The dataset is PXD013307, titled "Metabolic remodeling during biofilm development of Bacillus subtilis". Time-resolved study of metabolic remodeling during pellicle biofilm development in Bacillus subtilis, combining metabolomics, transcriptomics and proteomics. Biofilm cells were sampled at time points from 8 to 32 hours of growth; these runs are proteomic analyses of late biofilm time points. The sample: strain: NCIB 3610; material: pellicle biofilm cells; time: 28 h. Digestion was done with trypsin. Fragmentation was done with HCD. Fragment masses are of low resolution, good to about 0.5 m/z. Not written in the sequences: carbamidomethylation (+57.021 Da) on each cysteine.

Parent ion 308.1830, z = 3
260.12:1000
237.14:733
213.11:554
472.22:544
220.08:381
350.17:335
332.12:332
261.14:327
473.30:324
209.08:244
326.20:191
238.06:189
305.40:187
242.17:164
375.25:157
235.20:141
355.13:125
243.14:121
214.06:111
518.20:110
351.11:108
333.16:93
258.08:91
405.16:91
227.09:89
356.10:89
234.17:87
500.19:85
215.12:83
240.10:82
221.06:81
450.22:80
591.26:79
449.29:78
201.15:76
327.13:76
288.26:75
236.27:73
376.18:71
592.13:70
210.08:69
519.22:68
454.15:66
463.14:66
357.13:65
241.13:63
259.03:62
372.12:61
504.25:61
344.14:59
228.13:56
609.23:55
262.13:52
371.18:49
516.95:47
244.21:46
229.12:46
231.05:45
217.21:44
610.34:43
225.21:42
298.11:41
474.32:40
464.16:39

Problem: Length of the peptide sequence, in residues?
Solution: The peptide has 8 residues.

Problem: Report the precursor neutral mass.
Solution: Taking the proton mass 1.00728 off the m/z and then multiplying by 3 gives 921.527 Da.

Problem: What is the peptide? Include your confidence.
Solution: TIVHPDLK [95%]

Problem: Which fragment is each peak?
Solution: y2 (260.12) | y3 (375.25) | y4 (472.22) | y5 (609.23) | y5²⁺ (305.40) | y6²⁺ (355.13) | b6²⁺ (332.12) | y2-H2O (242.17) | y4²⁺ or y6³⁺ (237.14)

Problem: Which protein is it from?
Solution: Glutamate synthase [NADPH] large chain (gltA, P39812), residues 574 to 581.

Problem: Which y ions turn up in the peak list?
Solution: y2, y3, y4, y5 and y6.

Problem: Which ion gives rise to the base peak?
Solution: Ion y2 is the peak at m/z 260.12: the last 2 residues (LK), charge 1+.

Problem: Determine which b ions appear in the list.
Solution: b6.